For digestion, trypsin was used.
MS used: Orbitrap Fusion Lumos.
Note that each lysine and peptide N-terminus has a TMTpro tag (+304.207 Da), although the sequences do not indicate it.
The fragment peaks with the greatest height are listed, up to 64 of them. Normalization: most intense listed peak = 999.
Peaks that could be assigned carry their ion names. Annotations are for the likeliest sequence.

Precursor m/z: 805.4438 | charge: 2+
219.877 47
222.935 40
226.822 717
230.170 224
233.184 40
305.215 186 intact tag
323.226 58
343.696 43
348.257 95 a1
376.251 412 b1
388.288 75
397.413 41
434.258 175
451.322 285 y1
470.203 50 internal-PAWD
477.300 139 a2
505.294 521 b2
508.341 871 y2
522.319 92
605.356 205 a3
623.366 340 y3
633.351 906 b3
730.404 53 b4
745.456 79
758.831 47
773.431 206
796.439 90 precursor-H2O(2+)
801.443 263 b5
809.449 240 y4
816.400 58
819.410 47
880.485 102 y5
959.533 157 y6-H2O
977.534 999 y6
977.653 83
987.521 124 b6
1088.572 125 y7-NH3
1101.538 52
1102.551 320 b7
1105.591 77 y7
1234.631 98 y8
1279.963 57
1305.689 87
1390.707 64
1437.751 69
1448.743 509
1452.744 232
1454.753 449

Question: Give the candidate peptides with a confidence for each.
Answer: AEQPAWDGK (very high, 99%)

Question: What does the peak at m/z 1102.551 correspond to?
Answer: m/z 1102.551 is assigned as b7, that is, the first 7 residues (AEQPAWD), charge 1+.

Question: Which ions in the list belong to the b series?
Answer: b1, b2, b3, b4, b5, b6 and b7.